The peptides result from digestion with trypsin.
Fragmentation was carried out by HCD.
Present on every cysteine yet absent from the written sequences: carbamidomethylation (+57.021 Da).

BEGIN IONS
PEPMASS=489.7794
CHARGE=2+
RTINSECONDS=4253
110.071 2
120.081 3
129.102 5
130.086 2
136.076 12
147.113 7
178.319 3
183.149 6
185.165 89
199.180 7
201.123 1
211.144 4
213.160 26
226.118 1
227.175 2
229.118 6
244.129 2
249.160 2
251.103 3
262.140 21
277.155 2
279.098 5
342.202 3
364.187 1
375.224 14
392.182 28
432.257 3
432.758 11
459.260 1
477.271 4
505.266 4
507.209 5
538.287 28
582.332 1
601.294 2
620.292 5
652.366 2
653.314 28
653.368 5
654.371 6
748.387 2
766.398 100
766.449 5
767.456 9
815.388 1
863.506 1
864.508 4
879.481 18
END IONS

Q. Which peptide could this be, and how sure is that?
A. VIIDYLDK (0.99)

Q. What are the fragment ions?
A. {"y1": 147.113, "y2": 262.140, "y3": 375.224, "y4": 538.287, "y5": 653.314, "y6": 766.398, "y7": 879.481, "b2": 213.160, "y1-18": 129.102, "y1-17": 130.086, "y2-18": 244.129, "y6-18": 748.387, "a2": 185.165, "int(II-28)": 199.180, "int(ID-28)": 201.123, "int(II)": 227.175, "int(ID)": 229.118, "int(YL-28)": 249.160, "int(DY-28)": 251.103, "int(YL)": 277.155, "int(DY)": 279.098, "int(IID)": 342.202, "int(IDY)": 392.182, "int(IIDY)": 505.266, "int(DYLD)": 507.209, "imm Y": 136.076}